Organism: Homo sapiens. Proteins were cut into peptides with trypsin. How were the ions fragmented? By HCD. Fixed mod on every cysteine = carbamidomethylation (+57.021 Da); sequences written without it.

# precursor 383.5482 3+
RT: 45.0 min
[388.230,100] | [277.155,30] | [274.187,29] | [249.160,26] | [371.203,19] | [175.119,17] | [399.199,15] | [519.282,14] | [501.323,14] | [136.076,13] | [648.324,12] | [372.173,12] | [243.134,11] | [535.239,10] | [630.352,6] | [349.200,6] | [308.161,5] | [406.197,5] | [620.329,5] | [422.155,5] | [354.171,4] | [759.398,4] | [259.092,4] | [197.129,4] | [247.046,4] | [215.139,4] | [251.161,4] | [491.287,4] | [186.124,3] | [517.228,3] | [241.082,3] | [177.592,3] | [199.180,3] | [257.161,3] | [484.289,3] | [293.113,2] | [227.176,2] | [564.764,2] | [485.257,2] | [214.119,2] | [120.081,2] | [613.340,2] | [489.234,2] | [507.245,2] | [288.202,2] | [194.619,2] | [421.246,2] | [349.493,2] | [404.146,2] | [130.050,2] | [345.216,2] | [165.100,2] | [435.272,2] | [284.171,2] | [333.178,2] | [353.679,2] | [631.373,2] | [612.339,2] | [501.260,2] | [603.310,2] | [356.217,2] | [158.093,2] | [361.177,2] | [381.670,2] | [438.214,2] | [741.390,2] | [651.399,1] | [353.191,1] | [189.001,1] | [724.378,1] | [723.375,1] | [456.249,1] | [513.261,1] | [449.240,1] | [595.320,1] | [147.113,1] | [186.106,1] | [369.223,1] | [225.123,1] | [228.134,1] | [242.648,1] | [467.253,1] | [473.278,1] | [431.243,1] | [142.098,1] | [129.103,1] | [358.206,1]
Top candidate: YIIEELNVR (99%)
Chemical formula: C52H85N13O16 | Monoisotopic mass: 1147.6237 Da | Precursor error: -0.8 ppm | Intensity explained: 68% | Bonds covered: 7 of 8 | Precursor neutral mass: 1147.623 Da | Residues whose order the peaks leave open: Y1-I2
Matched peaks:
m/z 136.076: immonium Y
m/z 158.093: y1-17
m/z 175.119: y1
m/z 186.106: y3-17^2+
m/z 186.124: internal-NV-28
m/z 194.619: y3^2+
m/z 199.180: internal-II-28
m/z 214.119: internal-NV
m/z 215.139: internal-IE-28
m/z 225.123: internal-IE-18
m/z 227.176: internal-II
m/z 228.134: internal-LN
m/z 241.082: internal-EE-18
m/z 242.648: y4-17^2+
m/z 243.134: internal-IE
m/z 249.160: a2
m/z 251.161: y4^2+
m/z 257.161: y2-17
m/z 259.092: internal-EE
m/z 274.187: y2
m/z 277.155: b2
m/z 356.217: internal-IIE
m/z 371.203: y3-17
m/z 388.230: y3
m/z 456.249: internal-ELNV
m/z 484.289: y4-17
m/z 491.287: a4
m/z 519.282: b4
m/z 620.329: a5
m/z 630.352: y5
m/z 648.324: b5
m/z 741.390: y6-18
m/z 759.398: y6